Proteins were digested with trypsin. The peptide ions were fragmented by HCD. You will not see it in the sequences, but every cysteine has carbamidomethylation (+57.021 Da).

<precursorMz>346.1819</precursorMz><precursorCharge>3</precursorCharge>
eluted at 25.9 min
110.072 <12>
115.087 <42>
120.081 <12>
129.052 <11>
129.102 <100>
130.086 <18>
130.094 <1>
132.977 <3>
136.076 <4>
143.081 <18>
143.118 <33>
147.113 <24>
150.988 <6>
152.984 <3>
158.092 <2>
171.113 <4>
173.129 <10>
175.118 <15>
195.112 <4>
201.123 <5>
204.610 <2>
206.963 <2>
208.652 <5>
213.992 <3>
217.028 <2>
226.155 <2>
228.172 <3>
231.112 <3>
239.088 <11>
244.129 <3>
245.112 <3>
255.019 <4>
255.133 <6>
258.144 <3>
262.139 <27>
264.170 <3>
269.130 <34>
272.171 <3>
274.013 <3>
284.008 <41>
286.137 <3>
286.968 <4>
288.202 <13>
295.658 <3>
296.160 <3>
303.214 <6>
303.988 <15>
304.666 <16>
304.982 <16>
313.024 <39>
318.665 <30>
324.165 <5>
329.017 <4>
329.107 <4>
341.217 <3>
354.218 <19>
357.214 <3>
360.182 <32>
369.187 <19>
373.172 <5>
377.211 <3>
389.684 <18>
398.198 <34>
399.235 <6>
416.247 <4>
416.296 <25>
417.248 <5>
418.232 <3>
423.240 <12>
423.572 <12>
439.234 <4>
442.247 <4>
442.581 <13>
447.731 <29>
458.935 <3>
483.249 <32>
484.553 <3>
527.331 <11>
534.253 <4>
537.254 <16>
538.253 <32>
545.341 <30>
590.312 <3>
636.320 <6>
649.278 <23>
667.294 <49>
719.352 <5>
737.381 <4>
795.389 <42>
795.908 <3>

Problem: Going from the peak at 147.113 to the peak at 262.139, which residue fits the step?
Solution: The gap is 115.026, which matches aspartate (D), residue mass 115.027.

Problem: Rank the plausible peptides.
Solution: {"AAVKEFEDK": "99%"}

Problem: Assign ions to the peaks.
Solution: a2 at 115.087; Imm-F at 120.081; y1-18 at 129.102; y1-17 at 130.086; b2 at 143.081; y1 at 147.113; y2-18 at 244.129; y2-17 at 245.112; y2 at 262.139; int VKE at 357.214; y3-18 at 373.172; y6-17^2 at 389.684; y6^2 at 398.198; y7^2 at 447.731; y8^2 at 483.249; int KEFE at 534.253; y4 at 538.253; y5-18 at 649.278; y5 at 667.294; y6 at 795.389